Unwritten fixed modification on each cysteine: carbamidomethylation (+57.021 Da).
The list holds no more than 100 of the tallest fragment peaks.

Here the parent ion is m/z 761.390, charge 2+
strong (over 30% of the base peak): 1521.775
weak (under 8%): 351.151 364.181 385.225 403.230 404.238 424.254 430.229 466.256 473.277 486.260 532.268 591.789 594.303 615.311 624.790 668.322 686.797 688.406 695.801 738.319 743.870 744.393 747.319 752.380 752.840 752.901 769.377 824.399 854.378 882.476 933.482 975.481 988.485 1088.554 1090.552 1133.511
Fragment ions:
403.230,y3 +VER
532.268,y4 +E
1090.552,y10
933.482,b8
385.225,y3-H2O
975.481,y9-H2O
615.311,y11-NH3++
404.238,a3
752.380,precursor-H2O++
1521.775,precursor
Leading candidate: QFRPAVYAGEVER
Probability correct: 90%
Runners-up: none in contention
Mods: none | Formula: C68H104N20O20 | Theoretical neutral mass: 1520.7736 Da | Explained intensity: 75% | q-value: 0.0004 | Measured neutral mass: 1520.765 Da | Residues whose order the peaks leave open: Q1-R3, P4-A8, V11-R13

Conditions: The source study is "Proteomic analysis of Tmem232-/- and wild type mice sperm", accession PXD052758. The sample was prepared from Mus musculus. Recorded for this sample: material: sperm from caudal epididymis; time: 8 weeks old; multiplexed genotypes: Tmem232 knockout and wild type. Digested with trypsin. Spectra were acquired on timsTOF Pro. The software merged each recognised isotope cluster into one peak at charge 1.